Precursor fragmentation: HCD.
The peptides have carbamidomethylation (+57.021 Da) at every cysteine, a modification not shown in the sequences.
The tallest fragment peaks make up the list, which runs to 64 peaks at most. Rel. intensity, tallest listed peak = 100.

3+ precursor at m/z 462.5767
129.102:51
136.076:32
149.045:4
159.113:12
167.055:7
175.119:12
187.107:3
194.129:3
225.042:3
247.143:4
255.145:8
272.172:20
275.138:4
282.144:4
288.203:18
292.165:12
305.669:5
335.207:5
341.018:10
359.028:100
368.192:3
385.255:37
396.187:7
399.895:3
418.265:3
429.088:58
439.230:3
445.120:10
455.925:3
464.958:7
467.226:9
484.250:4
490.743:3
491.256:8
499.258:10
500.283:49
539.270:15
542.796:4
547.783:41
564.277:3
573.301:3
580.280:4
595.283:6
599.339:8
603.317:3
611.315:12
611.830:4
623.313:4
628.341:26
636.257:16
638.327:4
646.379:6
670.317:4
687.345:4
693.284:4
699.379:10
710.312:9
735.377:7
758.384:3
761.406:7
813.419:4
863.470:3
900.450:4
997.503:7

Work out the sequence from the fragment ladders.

In neutral form, the 3+ precursor at m/z 462.5767 has a mass of 1384.708 Da.

Series: y; read from: C-terminus; start: water plus a proton (19.018):
y1 175.119: +156.101 = R
y2 272.172: +97.053 = P
y3 385.255: +113.083 = L/I
y4 500.283: +115.028 = D
y5 628.341: +128.058 = Q
y6 699.379: +71.038 = A
y7 813.419: +114.040 = N
y8 900.450: +87.031 = S
y9 997.503: +97.053 = P
How far from the last y ion to MH+? 388.21 = an open gap

b series | from N-terminus | start H+ (1.007):
b2 292.165: +291.158 = possibly K + Y
b ion 573.301: +281.136 = an open gap
b ion 687.345: +114.044 = N
b ion 758.384: +71.039 = A

From b 292.165, y 997.503 and the neutral mass: 97.05 = P

What the steps support is [291.158]PPSNAQDLPR; they leave the rest open. Any L could be I.

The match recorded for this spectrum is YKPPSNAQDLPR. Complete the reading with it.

YK weighs 291.158, for the gap of 291.158.
Total: 1384.710 Da calculated, 1384.708 Da from the precursor.

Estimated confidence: high
Matched peaks:
ion	m/z
y4+	500.28
y10++	547.78
y3+	385.26
imm(Y)	136.08
y5+	628.34
y2+	272.17
y10-NH3++	539.27
b2+	292.17
y1+	175.12
y5-NH3+	611.32
y9++	499.26
y6+	699.38
PPSNA internal	467.23
y2-NH3+	255.15
y9+	997.50
PPSN internal	396.19
PPSNAQ internal	595.28
y5-H2O++	305.67
b6-NH3+	670.32
y8+	900.45
b6+	687.35
PPS internal	282.14
y11++	611.83
b2-NH3+	275.14
y7+	813.42
b7+	758.38
b5+	573.30
y9-NH3++	490.74
y11-NH3++	603.32